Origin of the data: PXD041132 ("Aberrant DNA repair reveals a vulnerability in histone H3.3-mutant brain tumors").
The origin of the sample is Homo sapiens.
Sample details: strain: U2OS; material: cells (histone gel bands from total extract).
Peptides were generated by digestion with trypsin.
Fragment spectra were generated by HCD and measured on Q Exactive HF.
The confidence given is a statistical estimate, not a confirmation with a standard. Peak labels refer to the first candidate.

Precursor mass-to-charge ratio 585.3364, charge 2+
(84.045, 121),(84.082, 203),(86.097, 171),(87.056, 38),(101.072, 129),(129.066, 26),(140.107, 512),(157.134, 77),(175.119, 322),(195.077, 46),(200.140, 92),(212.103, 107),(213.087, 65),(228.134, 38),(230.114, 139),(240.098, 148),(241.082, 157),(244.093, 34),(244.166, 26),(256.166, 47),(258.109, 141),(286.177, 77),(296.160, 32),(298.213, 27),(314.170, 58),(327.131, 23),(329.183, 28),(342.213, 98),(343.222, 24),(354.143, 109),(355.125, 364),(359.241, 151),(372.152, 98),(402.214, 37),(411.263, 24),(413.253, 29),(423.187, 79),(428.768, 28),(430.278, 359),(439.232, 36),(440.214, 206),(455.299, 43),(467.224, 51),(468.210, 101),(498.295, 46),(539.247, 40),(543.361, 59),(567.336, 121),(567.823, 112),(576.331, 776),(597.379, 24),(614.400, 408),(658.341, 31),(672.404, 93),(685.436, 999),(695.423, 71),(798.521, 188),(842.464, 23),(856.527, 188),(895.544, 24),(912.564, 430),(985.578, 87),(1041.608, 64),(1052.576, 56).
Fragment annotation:
ion	m/z
E-H2O immonium	84.045
L/I immonium	86.097
N immonium	87.056
a1	101.072
y1	175.119
int. NI-CO	200.140
int. NI	228.134
a2	230.114
b2-H2O	240.098
b2-NH3	241.082
int. EN	244.093
int. AK[Propionyl]	256.166
b2	258.109
y2-NH3	342.213
y5++	343.222
b3-H2O	354.143
b3-NH3	355.125
y2	359.241
b3	372.152
y3-NH3	413.253
y3	430.278
b4-H2O	467.224
b4-NH3	468.210
b5-NH3	539.247
precursor-H2O++	576.331
y4-NH3	597.379
y4	614.400
y5	685.436
y6	798.521
y7-NH3	895.544
y7	912.564
y8	1041.608
Top candidate: QENIAK[Propionyl]AK[Propionyl]R
Reliability: very likely, 90%
Close rivals: none in contention
PTMs: propionylation on K6 and propionylation on K8 | Formula: C50H88N16O16 | Bonds covered: 8 of 8 | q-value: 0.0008 | Protein's organism: Homo sapiens | Neutral mass: 1168.658 Da